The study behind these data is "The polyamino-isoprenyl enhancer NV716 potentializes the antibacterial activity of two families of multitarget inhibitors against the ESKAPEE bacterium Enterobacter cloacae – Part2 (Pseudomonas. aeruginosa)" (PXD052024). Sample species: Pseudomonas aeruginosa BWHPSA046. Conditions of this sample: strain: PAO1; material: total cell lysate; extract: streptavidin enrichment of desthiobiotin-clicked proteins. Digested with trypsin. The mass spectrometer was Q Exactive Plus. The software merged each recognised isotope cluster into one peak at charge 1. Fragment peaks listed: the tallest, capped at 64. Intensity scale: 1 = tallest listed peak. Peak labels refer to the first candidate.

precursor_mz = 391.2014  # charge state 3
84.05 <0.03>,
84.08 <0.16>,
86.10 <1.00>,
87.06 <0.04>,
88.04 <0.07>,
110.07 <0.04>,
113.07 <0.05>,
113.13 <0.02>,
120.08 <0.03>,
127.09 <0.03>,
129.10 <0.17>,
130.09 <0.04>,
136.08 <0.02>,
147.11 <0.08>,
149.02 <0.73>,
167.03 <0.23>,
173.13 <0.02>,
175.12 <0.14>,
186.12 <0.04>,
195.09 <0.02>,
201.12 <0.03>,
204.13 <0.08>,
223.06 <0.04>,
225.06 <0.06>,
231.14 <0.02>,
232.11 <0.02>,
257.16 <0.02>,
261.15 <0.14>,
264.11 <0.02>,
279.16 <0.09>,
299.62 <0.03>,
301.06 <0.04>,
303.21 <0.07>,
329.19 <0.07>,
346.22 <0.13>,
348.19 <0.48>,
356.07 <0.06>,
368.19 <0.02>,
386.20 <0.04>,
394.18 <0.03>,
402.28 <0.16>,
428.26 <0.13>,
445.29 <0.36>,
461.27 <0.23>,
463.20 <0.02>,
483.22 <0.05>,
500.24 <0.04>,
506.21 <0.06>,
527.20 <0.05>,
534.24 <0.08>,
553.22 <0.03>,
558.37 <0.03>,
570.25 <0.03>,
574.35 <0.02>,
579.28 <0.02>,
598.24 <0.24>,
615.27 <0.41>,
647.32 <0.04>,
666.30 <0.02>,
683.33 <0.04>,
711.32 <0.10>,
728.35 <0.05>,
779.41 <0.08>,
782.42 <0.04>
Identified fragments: 84.08 = K-NH3 immonium | 86.10 = L/I immonium | 110.07 = H immonium | 129.10 = y1-H2O | 130.09 = y1-NH3 | 147.11 = y1 | 186.12 = y2-H2O | 204.13 = y2 | 231.14 = y5 2+ | 261.15 = y3 | 264.11 = b5 2+ | 299.62 = b6 2+ | 348.19 = y4 | 394.18 = int. H(cam)AGA | 461.27 = y5 | 463.20 = b5-CH4SO | 527.20 = b5 | 534.24 = b6-CH4SO | 570.25 = a6 | 574.35 = y6 | 598.24 = b6 | 647.32 = b7-CH4SO | 683.33 = a7 | 711.32 = b7
Rank 1: M(ox)GH(cam)AGAIISGGK
Estimated confidence: 55%
Lower-ranked matches: (cam)-M(ox)GHAGAIISGGK (prob. 20%)
The site of the modification is ambiguous.